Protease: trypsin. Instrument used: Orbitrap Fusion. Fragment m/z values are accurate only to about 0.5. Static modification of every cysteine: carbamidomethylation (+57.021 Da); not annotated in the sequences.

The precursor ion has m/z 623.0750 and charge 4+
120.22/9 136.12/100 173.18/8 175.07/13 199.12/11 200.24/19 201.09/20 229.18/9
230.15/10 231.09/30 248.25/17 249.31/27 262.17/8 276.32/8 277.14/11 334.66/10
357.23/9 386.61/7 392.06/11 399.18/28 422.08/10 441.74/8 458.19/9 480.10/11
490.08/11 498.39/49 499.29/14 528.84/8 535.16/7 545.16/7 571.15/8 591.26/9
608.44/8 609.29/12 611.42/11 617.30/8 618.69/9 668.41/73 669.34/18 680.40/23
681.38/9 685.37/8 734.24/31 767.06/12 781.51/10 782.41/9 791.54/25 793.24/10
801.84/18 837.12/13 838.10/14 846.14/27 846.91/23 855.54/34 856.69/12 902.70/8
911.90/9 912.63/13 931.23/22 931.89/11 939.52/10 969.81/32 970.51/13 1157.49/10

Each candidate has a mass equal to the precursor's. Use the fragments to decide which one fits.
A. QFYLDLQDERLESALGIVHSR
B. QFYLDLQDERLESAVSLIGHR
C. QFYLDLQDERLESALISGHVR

Which one? A, QFYLDLQDERLESALGIVHSR.

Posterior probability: 0.99
Explained peaks: Imm-Y (136.12), y6 (668.41), y4 (498.39), y15++ (855.54), y17++ (969.81), y13++ (734.24), y3 (399.18), y14++ (791.54), y3++ (200.24), a2 (248.25), y4 iso1 (499.29), y1 (175.07), y5 (611.42), b3-NH3 (422.08), y7 (781.51), y9 (939.52), Imm-F (120.22), precursor-H2O++++ (618.69), y16++ or b15++ (911.90), y11++ (591.26), b2 (276.32), y2 (262.17), y16+++ (608.44)